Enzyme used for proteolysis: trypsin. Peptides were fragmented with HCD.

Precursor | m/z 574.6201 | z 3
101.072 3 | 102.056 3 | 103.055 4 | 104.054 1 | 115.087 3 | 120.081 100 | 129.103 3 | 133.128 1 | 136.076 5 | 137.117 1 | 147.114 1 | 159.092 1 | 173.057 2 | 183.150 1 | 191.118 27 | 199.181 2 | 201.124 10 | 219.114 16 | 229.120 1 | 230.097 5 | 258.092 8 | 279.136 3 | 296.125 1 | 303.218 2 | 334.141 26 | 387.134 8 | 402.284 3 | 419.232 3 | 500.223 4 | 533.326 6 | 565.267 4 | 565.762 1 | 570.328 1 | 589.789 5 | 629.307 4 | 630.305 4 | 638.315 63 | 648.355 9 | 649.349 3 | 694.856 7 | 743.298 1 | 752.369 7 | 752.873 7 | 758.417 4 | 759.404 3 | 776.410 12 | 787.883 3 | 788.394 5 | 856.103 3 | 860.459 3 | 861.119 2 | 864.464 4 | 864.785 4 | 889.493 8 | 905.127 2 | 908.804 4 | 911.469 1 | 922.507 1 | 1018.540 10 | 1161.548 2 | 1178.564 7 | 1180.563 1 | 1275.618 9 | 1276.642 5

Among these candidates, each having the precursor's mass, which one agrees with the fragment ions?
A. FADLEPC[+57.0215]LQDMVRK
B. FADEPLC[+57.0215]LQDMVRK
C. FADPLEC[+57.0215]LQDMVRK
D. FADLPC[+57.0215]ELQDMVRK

Answer: D, FADLPC[+57.0215]ELQDMVRK.

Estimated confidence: high, 99%
Fragment ions: 101.072 [immonium Q] | 102.056 [immonium E] | 104.054 [immonium M] | 120.081 [immonium F] | 129.103 [y1-18] | 147.114 [y1] | 191.118 [a2] | 201.124 [internal DL-28] | 219.114 [b2] | 229.120 [internal DL] | 230.097 [internal PC[+57.0215]-28] | 258.092 [internal PC[+57.0215]] | 303.218 [y2] | 334.141 [b3] | 387.134 [internal PC[+57.0215]E] | 402.284 [y3] | 533.326 [y4] | 589.789 [y9(2+)] | 629.307 [y10-18(2+)] | 638.315 [y10(2+)] | 648.355 [y5] | 694.856 [y11(2+)] | 752.369 [y12(2+)] | 752.873 [y12(2+) M+1] | 776.410 [y6] | 787.883 [y13(2+)] | 889.493 [y7] | 1018.540 [y8] | 1161.548 [y9-17] | 1178.564 [y9] | 1275.618 [y10]